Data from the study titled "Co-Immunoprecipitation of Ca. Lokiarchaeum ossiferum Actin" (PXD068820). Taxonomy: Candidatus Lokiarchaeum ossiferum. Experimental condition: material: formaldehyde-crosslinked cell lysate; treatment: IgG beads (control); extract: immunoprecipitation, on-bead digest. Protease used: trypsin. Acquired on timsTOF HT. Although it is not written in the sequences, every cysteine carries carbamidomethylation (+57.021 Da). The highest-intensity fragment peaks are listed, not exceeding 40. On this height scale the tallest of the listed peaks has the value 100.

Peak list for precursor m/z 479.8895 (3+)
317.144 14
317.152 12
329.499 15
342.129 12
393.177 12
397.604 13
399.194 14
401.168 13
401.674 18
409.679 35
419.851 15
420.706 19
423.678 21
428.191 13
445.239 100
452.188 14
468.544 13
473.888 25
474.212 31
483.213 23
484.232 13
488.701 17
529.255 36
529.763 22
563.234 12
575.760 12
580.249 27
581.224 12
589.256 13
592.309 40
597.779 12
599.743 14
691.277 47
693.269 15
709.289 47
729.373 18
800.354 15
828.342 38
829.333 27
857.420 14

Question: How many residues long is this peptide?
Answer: 12 residues long.

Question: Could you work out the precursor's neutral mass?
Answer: Taking the proton mass 1.00728 off the m/z and then multiplying by 3 gives 1436.647 Da.

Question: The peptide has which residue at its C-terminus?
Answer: It is lysine (K).

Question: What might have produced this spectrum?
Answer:
  ENHAEQHFPSNK	secure

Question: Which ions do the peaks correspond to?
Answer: 420.706: y7-17(2+) | 423.678: b7(2+) | 445.239: y4 | 452.188: b4 | 473.888: precursor-18(3+) | 474.212: precursor-17(3+) | 488.701: b8-17(2+) | 529.255: y9(2+) | 580.249: b10-18(2+) | 581.224: b5 | 589.256: b10(2+) | 592.309: y5 | 597.779: y10(2+) | 691.277: b6-18 | 709.289: b6 | 729.373: y6 | 828.342: b7-18 | 829.333: b7-17 | 857.420: y7